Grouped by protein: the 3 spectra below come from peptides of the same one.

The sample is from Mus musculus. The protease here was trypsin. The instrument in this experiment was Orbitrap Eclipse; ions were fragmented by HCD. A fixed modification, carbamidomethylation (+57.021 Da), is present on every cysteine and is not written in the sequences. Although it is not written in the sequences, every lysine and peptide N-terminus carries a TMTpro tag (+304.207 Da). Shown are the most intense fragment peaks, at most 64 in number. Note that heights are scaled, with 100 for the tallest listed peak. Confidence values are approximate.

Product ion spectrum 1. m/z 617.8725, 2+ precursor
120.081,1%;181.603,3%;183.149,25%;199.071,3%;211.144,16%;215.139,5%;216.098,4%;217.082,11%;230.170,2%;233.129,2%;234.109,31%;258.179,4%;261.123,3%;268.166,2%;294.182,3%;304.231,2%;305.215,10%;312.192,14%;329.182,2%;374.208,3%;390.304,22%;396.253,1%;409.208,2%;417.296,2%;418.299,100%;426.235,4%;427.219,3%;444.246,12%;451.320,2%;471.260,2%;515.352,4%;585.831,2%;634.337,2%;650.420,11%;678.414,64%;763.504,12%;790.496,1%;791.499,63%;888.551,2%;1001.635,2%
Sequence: IPYLPITN
Confidence: confident
Annotation: 418.30 (b1); 678.41 (b3); 791.50 (b4); 234.11 (y2); 183.15 (int LP-CO); 390.30 (a1); 211.14 (int LP); 312.19 (int PIT); 444.25 (y4); 763.50 (a4); 650.42 (a3); 217.08 (y2-NH3); 305.22 (tag ion); 215.14 (int IT); 426.24 (y4-H2O); 216.10 (y2-H2O); 515.35 (b2); 261.12 (int PY); 427.22 (y4-NH3); 294.18 (int PIT-H2O); 374.21 (int PYL); 1001.64 (b6); 471.26 (int PYLP); 888.55 (b5); 233.13 (int PY-CO); 329.18 (y3-H2O)

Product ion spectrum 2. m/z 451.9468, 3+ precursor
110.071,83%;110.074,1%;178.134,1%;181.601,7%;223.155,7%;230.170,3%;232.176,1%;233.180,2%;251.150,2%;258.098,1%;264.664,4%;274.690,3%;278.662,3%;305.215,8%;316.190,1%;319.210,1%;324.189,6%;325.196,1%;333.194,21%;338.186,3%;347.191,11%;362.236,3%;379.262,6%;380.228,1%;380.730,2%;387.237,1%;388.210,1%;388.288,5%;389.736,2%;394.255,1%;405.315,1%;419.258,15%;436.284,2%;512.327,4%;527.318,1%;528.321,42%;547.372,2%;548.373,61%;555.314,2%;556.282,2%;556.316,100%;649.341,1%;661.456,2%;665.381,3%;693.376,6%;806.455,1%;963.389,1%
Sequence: GGHHIPK
Confidence: probable
Annotation: 556.32 (b3); 110.07 (imm H); 548.37 (y2); 528.32 (a3); 419.26 (b2); 347.19 (b4(2+)); 305.22 (tag ion); 223.16 (int HI-CO); 693.38 (b4); 665.38 (a4); 362.24 (b1); 274.69 (y2(2+)); 338.19 (b4-H2O(2+)); 278.66 (b3(2+)); 661.46 (y3); 251.15 (int HI); 388.21 (int HHI); 806.46 (b5)

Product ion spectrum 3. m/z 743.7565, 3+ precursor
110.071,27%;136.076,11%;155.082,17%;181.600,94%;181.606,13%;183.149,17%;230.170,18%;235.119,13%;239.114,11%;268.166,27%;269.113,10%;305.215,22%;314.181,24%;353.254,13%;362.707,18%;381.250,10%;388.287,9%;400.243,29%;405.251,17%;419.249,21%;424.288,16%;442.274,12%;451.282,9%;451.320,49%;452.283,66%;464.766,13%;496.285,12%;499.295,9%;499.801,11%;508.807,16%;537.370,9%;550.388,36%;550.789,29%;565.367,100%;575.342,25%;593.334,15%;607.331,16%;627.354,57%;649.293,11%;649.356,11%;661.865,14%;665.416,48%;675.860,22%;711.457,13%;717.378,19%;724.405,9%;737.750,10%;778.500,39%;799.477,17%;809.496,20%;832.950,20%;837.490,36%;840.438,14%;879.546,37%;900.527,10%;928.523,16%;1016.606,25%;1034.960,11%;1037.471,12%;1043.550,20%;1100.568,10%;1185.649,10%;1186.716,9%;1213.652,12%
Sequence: FIPHEN(+0.98)GIHTIDVK
Confidence: confident
Annotation: 565.37 (b2); 452.28 (b1); 451.32 (y1); 665.42 (y3); 778.50 (y4); 879.55 (y5); 550.39 (y2); 550.79 (b7(2+)); 400.24 (b4(2+)); 110.07 (imm H); 1016.61 (y6); 305.22 (tag ion); 675.86 (b9(2+)); 1043.55 (b6); 832.95 (y12(2+)); 717.38 (b10-H2O(2+)); 799.48 (b4); 508.81 (y6(2+)); 607.33 (b8(2+)); 928.52 (b5); 424.29 (a1); 593.33 (y13(3+)); 840.44 (b12(2+)); 464.77 (b5(2+)); 235.12 (int PH); 1213.65 (b8); 499.80 (y6-H2O(2+)); 239.11 (int HT); 649.29 (int PHEN(+0.98)GI); 737.75 (prec-H2O(3+)); 1100.57 (b7); 900.53 (a5); 1186.72 (y8); 537.37 (a2)

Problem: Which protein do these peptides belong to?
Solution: Filamin-B (Flnb, Q80X90).